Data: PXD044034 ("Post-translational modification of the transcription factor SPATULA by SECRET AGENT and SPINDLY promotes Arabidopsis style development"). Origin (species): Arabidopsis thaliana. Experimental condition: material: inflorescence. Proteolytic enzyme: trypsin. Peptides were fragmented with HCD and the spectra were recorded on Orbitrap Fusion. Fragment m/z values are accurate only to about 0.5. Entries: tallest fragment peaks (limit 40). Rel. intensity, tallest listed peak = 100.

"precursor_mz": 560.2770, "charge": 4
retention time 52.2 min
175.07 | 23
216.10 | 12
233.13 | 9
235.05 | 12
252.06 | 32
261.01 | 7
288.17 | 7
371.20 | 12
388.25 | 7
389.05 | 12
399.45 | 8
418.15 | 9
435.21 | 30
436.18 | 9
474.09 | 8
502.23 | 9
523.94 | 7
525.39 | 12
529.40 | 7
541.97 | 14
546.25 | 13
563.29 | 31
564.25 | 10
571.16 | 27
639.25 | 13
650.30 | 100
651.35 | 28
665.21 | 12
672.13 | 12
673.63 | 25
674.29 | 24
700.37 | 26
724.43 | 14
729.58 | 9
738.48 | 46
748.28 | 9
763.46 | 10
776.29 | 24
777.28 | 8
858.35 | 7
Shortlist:
  NHHLHHPPSSSDEISQFLR (near certain, 99%)
Modified residues: none | Theoretical neutral mass: 2237.0726 Da | Error: +2.8 ppm | Backbone bonds with an ion: 13 of 18 | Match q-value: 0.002 | Measured neutral mass: 2237.079 Da | Termini: one end was not made by the enzyme | Order not fixed by the main ion series: N1-H2, P7-S9, S10-D12
Fragment assignments: 650.30: y5 | 738.48: b13(2+) | 252.06: b2 | 563.29: y4 | 435.21: y3 | 651.35: y5 iso1 | 673.63: b12(2+) | 776.29: b6 | 175.07: y1 | 546.25: y4-17 | 639.25: b5 | 371.20: b3-18 | 389.05: b3 | 665.21: b12-17(2+) or b12-18(2+) | 235.05: b2-17 | 564.25: y4 iso1 | 763.46: y6 | 502.23: b4 | 748.28: a6 | 436.18: y3 iso1 | 418.15: y3-17 | 777.28: b6 iso1 | 288.17: y2 | 529.40: b9(2+)